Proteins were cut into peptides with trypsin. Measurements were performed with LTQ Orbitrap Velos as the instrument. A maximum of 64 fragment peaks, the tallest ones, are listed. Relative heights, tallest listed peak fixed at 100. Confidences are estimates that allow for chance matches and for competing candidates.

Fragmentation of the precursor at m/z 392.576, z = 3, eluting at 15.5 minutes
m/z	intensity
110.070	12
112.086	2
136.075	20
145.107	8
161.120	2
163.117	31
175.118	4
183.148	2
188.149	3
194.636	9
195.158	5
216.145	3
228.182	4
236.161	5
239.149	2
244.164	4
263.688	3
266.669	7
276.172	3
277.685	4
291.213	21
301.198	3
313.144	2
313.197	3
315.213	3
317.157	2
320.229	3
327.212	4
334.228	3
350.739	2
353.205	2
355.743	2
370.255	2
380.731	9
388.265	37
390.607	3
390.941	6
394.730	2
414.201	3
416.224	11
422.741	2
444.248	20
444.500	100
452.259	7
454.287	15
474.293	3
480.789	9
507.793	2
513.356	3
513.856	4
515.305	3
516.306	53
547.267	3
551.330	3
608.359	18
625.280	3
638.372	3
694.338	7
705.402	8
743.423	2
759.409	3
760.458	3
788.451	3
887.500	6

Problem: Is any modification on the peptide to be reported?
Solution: Yes. Mods: an iTRAQ 4-plex tag on the N-terminus and an iTRAQ 4-plex tag on K8.

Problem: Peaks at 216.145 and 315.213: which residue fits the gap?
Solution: Gap 99.068: valine (V), residue mass 99.068.

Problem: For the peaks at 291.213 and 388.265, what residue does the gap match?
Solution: Subtraction gives 97.052, which matches the residue mass of proline (P) (97.053).

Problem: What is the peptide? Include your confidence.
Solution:
#1 [iTRAQ4plex]-AVRPGYPK[iTRAQ4plex] [99%]

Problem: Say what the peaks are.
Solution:
112.09: imm. R-NH3
136.08: imm. Y
188.15: a1
194.64: y2++
216.15: b1
236.16: b3++
276.17: y3++
291.21: y1
313.20: b5++
315.21: b2
353.21: y5++
370.26: y2-H2O
388.27: y2
394.73: b6++
422.74: y6-NH3++
454.29: b3-NH3
480.79: y7++
551.33: y3
705.40: y5
760.46: a6
788.45: b6

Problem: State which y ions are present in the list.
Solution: y1, y2, y3, y5 and y7.

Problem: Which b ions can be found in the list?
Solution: b1, b2, b3, b5 and b6.